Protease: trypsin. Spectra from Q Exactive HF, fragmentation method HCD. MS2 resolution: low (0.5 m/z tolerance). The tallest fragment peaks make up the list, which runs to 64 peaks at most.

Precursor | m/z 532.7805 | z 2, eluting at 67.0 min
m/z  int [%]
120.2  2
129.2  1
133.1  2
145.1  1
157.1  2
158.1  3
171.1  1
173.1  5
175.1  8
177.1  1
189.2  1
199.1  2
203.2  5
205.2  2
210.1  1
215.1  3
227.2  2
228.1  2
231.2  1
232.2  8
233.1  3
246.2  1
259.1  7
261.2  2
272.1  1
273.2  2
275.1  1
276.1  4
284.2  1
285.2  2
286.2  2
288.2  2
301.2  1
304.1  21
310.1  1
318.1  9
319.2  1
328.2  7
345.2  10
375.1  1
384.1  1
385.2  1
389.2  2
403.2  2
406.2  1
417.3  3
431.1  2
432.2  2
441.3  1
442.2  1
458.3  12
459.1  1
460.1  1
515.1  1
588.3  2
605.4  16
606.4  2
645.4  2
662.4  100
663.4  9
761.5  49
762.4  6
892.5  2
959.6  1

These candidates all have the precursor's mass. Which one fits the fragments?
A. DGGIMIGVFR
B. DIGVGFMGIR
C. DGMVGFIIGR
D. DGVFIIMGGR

(C)
Tally of matched b and y ions: 3 for A, 6 for B, 12 for C and 6 for D.

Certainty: almost certain
Assigned peaks: 662.4 -> y6, 761.5 -> y7, 304.1 -> b3, 605.4 -> y5, 458.3 -> y4, 345.2 -> y3, 663.4 -> y6 M+1, 232.2 -> y2, 175.1 -> y1, 328.2 -> y3-NH3, 762.4 -> y7 M+1, 173.1 -> b2, 276.1 -> a3, 215.1 -> y2-NH3, 158.1 -> y1-NH3, 892.5 -> y8, 645.4 -> y6-NH3, 403.2 -> b4, 606.4 -> y5 M+1, 459.1 -> y4 M+1